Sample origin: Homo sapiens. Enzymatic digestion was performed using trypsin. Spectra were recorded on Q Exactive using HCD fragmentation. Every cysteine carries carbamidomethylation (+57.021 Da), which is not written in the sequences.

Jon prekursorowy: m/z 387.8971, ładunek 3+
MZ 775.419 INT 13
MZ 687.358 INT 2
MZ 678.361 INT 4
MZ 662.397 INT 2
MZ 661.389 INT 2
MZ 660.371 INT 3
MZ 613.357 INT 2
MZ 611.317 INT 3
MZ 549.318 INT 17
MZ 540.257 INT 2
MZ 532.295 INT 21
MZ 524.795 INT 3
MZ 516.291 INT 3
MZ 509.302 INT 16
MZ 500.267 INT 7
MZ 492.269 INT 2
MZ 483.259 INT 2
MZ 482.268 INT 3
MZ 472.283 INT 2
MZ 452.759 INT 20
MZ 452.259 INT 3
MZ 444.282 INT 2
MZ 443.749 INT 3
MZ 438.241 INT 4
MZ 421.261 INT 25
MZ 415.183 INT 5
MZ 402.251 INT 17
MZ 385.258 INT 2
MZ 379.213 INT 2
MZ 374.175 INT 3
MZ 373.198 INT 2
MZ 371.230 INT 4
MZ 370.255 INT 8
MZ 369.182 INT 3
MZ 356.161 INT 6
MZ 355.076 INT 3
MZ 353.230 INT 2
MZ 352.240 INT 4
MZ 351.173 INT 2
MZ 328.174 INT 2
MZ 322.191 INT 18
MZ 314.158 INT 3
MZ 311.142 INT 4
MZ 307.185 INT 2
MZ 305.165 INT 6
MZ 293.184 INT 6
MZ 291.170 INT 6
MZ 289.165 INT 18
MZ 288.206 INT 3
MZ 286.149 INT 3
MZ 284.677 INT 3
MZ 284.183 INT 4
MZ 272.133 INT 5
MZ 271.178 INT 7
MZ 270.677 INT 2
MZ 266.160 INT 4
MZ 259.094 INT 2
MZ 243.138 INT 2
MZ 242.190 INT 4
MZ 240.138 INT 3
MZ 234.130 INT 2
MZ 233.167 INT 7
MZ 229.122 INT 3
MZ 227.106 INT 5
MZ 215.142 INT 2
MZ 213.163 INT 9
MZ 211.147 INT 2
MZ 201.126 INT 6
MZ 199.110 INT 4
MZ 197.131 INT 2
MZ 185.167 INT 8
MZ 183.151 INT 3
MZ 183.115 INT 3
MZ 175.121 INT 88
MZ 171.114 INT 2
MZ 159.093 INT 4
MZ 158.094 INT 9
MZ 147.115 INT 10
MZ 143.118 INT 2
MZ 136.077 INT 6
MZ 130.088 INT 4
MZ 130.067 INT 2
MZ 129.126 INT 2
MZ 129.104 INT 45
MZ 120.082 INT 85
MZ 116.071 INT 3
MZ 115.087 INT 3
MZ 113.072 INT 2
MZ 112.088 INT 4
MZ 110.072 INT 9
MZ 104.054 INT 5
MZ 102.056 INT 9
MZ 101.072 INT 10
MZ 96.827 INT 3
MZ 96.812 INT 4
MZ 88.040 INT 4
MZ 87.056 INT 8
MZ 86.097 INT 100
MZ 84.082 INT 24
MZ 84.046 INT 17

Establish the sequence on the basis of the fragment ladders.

The precursor appears at m/z 387.8971 with charge 3+; its neutral mass is 1160.669 Da.

Beginning at water plus a proton (19.018), read the y ions from the C-terminus:
y1 175.121: +156.103 = R
y2 322.191: +147.070 = F
y3 421.261: +99.070 = V
y4 549.318: +128.057 = Q
y5 662.397: +113.079 = L/I
Step from the final y ion to the whole peptide (MH+): 499.28 = residues left unassigned

b series, N-terminal end first, starting from the mass of a proton (1.007):
b2 242.190: +241.183 = a gap that fits K + L/I (order open)
b3 371.230: +129.040 = E
b4 500.267: +129.037 = E
b5 613.357: +113.090 = L/I

Reading, N- to C-terminus: [gap 241.183]EELQVFR (unresolved stretches are given as masses). L = Leu or Ile.

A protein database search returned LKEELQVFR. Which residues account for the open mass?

241.183: LK, 241.179 by calculation
The whole peptide comes to 1160.655 Da, against 1160.669 measured.

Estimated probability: 99%
Fragment assignments: y1 175.121; y2 322.191; y3 421.261; y4 549.318; y5 662.397; y8++ 524.795; b2 242.190; b3 371.230; b4 500.267; b5 613.357; b5++ 307.185; y1-NH3 158.094; y2-NH3 305.165; y4-NH3 532.295; y8-NH3++ 516.291; b4-H2O 482.268; a4 472.283; internal EL-CO 215.142; internal EL 243.138; internal EE 259.094; imm E-H2O 84.046; imm K-NH3 84.082; imm L/I 86.097; imm Q 101.072; imm E 102.056; imm R-NH3 112.088; imm F 120.082